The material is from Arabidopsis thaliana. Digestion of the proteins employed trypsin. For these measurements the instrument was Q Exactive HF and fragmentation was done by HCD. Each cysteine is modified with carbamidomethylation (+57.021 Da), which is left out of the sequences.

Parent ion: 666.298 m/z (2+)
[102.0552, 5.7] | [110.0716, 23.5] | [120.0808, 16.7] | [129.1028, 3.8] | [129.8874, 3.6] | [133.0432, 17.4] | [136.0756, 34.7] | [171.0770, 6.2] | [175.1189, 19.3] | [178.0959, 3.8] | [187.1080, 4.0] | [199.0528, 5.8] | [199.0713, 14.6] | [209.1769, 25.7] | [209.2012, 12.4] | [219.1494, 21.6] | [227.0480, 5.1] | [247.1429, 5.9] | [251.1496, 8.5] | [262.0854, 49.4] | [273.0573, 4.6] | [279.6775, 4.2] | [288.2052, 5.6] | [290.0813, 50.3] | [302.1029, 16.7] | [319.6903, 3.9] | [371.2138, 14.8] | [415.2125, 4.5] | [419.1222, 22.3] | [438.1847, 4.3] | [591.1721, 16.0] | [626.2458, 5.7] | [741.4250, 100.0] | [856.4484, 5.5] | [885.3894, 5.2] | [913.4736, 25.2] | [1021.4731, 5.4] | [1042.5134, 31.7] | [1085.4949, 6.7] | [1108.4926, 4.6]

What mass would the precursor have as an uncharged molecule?
From (m/z − 1.00728) × 2 we get 1330.581 Da.

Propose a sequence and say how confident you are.
CEEGDPENLLR (99%)

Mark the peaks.
102.0552 -> imm(E); 133.0432 -> a1; 175.1189 -> y1; 262.0854 -> a2; 288.2052 -> y2; 290.0813 -> b2; 371.2138 -> y6 2+; 419.1222 -> b3; 591.1721 -> b5; 741.4250 -> y6; 856.4484 -> y7; 913.4736 -> y8; 1042.5134 -> y9

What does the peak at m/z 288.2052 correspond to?
m/z: 288.2052 | Ion: y2 | Description: the last 2 residues (LR), charge 1+